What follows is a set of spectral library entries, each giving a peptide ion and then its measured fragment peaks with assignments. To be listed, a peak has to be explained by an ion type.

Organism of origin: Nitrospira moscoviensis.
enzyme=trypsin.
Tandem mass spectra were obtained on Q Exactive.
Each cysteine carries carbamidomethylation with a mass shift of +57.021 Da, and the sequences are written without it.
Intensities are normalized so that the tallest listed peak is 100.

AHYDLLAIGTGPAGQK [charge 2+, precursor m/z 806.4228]
Mz 129.101 Int 20 = y1-H2O
Mz 130.086 Int 9 = y1-NH3
Mz 181.107 Int 19 = a2
Mz 209.102 Int 100 = b2
Mz 372.167 Int 25 = b3
Mz 413.234 Int 10 = int. DLLA
Mz 487.189 Int 10 = b4
Mz 500.281 Int 15 = y5
Mz 557.302 Int 16 = y6
Mz 600.276 Int 17 = b5
Mz 697.369 Int 9 = y8-H2O
Mz 713.355 Int 14 = b6
Mz 715.371 Int 35 = y8
Mz 828.455 Int 18 = y9
Mz 899.486 Int 20 = y10
Mz 1012.581 Int 10 = y11
Mz 1403.739 Int 12 = y14
Reliability: almost certain, 99%

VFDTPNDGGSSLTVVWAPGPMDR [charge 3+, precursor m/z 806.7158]
Mz 173.128 Int 4 = int. SL-CO
Mz 175.118 Int 26 = y1
Mz 183.112 Int 5 = int. SL-H2O
Mz 197.127 Int 4 = int. LT-H2O
Mz 199.107 Int 4 = int. TP
Mz 201.123 Int 9 = int. SL
Mz 212.102 Int 7 = int. PN
Mz 215.138 Int 5 = int. LT
Mz 217.080 Int 14 = int. DT
Mz 219.148 Int 14 = a2
Mz 226.117 Int 6 = int. APG
Mz 247.143 Int 11 = b2
Mz 327.128 Int 10 = int. PND
Mz 336.658 Int 18 = y6^2+
Mz 362.169 Int 5 = b3
Mz 463.217 Int 11 = b4
Mz 518.235 Int 7 = y4
Mz 575.258 Int 11 = y5
Mz 655.289 Int 9 = y6-NH3
Mz 672.310 Int 100 = y6
Mz 743.344 Int 30 = y7
Mz 789.332 Int 5 = b7
Mz 929.420 Int 39 = y8
Mz 990.419 Int 5 = b10
Mz 1028.487 Int 15 = y9
Mz 1059.443 Int 5 = b11-H2O
Mz 1127.576 Int 8 = y10
Mz 1273.559 Int 11 = b13-H2O
Reliability: almost certain, 99%

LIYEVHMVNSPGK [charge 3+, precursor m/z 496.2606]
Mz 104.053 Int 5 = immonium M
Mz 110.071 Int 48 = immonium H
Mz 129.102 Int 24 = y1-H2O
Mz 130.086 Int 16 = y1-NH3
Mz 136.075 Int 33 = immonium Y
Mz 147.112 Int 19 = y1
Mz 155.081 Int 4 = int. PG
Mz 186.123 Int 4 = y2-H2O
Mz 199.180 Int 100 = a2
Mz 204.133 Int 15 = y2
Mz 209.139 Int 4 = int. VH-CO
Mz 227.174 Int 9 = b2
Mz 237.132 Int 12 = int. VH
Mz 249.159 Int 9 = int. IY-CO
Mz 265.117 Int 22 = int. YE-CO
Mz 269.105 Int 8 = int. HM
Mz 277.152 Int 6 = int. IY
Mz 283.174 Int 8 = y3-H2O
Mz 293.112 Int 38 = int. YE
Mz 301.185 Int 43 = y3
Mz 366.175 Int 4 = int. EVH
Mz 368.173 Int 11 = int. VHM
Mz 388.217 Int 11 = y4
Mz 406.196 Int 5 = int. IYE
Mz 435.216 Int 34 = y8^2+
Mz 484.750 Int 14 = y9^2+
Mz 502.257 Int 8 = y5
Mz 529.236 Int 9 = int. YEVH
Mz 549.272 Int 3 = y10^2+
Mz 601.327 Int 15 = y6
Mz 630.800 Int 8 = y11^2+
Mz 631.303 Int 10 = y11^2+ iso1
Mz 732.367 Int 27 = y7
Mz 869.429 Int 20 = y8
Reliability: almost certain, 99%

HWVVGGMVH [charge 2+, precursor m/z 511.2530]
Mz 72.081 Int 16 = immonium V
Mz 104.053 Int 4 = immonium M
Mz 110.071 Int 100 = immonium H
Mz 156.076 Int 76 = y1
Mz 159.091 Int 9 = immonium W
Mz 237.132 Int 3 = y2-H2O
Mz 246.089 Int 4 = int. GGM
Mz 255.143 Int 12 = y2
Mz 296.149 Int 22 = a2
Mz 324.144 Int 23 = b2
Mz 345.157 Int 5 = int. VGGM
Mz 405.203 Int 4 = b3-H2O
Mz 443.199 Int 3 = y4
Mz 500.229 Int 4 = y5
Mz 599.289 Int 6 = y6
Mz 698.351 Int 4 = y7
Mz 767.355 Int 5 = b7
Reliability: almost certain, 99%